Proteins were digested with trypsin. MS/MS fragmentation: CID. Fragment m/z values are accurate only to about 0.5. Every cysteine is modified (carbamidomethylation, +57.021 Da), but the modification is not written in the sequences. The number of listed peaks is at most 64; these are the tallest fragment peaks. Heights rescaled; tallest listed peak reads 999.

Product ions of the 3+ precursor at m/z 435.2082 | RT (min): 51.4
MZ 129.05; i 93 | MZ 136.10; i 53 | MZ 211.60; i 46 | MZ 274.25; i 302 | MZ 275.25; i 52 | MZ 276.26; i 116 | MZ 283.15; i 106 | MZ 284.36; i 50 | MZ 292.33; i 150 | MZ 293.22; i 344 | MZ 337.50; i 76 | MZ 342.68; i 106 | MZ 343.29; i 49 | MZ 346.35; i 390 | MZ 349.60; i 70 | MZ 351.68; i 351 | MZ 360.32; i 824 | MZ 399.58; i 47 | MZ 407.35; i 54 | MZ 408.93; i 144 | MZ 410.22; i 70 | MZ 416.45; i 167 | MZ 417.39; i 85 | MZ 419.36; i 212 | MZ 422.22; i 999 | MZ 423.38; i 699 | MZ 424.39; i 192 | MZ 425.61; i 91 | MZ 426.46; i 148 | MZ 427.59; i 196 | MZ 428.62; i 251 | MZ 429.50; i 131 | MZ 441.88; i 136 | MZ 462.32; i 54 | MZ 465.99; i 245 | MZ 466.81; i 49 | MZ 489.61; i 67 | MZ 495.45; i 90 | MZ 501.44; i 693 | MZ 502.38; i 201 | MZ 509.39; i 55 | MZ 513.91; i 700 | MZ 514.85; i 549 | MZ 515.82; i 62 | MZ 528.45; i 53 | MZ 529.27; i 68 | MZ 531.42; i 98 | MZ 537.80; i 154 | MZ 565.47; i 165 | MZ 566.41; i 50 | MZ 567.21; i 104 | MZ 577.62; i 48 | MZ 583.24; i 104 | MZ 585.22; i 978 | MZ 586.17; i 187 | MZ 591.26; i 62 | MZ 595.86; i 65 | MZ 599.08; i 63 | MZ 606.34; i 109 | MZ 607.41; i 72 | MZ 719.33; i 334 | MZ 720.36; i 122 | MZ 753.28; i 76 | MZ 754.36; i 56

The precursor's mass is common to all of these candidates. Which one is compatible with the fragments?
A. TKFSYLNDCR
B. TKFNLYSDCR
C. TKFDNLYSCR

TKFDNLYSCR, listed as C.

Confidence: very high
Ion assignments: 136.10: Y immonium, 211.60: y3++, 293.22: y4++, 349.60: y5++, 360.32: b6++, 422.22: y3+, 441.88: b7++, 537.80: y8++, 565.47: b9++, 567.21: y4-H2O+, 585.22: y4+, 586.17: y4+ 13C, 606.34: b5+, 719.33: b6+, 720.36: b6+ 13C